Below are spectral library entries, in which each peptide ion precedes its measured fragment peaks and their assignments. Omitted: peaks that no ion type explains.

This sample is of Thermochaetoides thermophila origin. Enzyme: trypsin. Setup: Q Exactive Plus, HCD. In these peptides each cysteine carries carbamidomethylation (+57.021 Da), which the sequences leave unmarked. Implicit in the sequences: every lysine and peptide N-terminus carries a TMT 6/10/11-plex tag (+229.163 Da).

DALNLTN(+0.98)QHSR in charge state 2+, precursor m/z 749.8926
110.071 / 10 (imm H)
175.118 / 18 (y1)
230.169 / 27 (intact tag)
262.150 / 4 (y2)
345.196 / 25 (b1)
382.183 / 6 (y3-NH3)
388.238 / 8 (a2)
399.208 / 6 (y3)
416.233 / 20 (b2)
501.322 / 4 (a3)
509.255 / 9 (y4-H2O)
510.242 / 5 (y4-NH3)
527.267 / 100 (y4)
529.317 / 16 (b3)
619.321 / 5 (b9^2)
624.284 / 4 (y5-H2O)
625.267 / 4 (y5-NH3)
642.295 / 13 (y5)
643.358 / 25 (b4)
662.837 / 5 (b10^2)
728.448 / 6 (a5)
740.888 / 20 (prec-H2O^2)
741.384 / 48 (prec-NH3^2)
743.341 / 10 (y6)
756.444 / 15 (b5)
856.425 / 5 (y7)
953.442 / 4 (y8-NH3)
970.466 / 13 (y8)
972.518 / 72 (b7)
1072.585 / 3 (a8)
1083.554 / 12 (y9)
1100.569 / 16 (b8)
1154.589 / 24 (y10)
Certainty: 99%

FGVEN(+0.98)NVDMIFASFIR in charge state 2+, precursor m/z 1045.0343
120.080 / 17 (imm F)
175.118 / 35 (y1)
230.170 / 100 (intact tag)
349.243 / 22 (a1)
377.236 / 23 (b1)
434.260 / 31 (b2)
505.331 / 17 (a3)
533.327 / 22 (b3)
634.376 / 7 (a4)
662.368 / 23 (b4)
740.407 / 11 (y6)
777.396 / 47 (b5)
853.495 / 8 (y7)
891.439 / 22 (b6)
984.532 / 56 (y8)
990.507 / 11 (b7)
1036.026 / 23 (prec-H2O^2)
1099.553 / 17 (y9)
1105.535 / 77 (b8)
1236.573 / 29 (b9)
1295.655 / 9 (y11-NH3)
1312.663 / 54 (y11)
1349.662 / 27 (b10)
1427.685 / 13 (y12)
1556.739 / 17 (y13)
1557.739 / 20 (y13+i)
Certainty: 99%